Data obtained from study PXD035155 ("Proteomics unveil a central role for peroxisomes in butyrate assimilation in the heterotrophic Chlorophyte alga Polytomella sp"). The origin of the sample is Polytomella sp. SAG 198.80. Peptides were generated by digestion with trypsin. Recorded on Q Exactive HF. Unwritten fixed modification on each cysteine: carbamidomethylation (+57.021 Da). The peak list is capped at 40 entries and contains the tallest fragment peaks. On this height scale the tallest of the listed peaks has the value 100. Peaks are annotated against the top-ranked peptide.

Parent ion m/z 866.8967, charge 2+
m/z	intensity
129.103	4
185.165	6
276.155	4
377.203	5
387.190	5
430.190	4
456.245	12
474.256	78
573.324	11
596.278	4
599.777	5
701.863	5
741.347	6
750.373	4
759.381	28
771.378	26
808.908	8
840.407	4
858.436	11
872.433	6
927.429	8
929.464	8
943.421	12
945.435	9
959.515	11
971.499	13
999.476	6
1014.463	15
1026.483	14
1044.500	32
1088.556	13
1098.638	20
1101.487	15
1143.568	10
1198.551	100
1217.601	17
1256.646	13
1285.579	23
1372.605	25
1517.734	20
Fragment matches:
mz,ion
771.378,y7
943.421,y9 +GD
1014.463,y10 +A
1101.487,y11 +S
1198.551,y12 +P
599.777,y12++
1285.579,y13 +S
1372.605,y14 +S
430.190,b5-H2O
Leading candidate: TASTSSPSAGDGFTSFGR
Probability correct: 0.90
Molecular formula: C72H109N21O29; Mass error: +5.1 ppm; Backbone bonds with an ion: 7 of 17; Protein: Uncharacterized protein (PPAR00522_LOCUS15370, A0A7S0YIJ2); Position in protein: 195-212; Order not shown by the fragments: T1-T4, G10-D11, G12-R18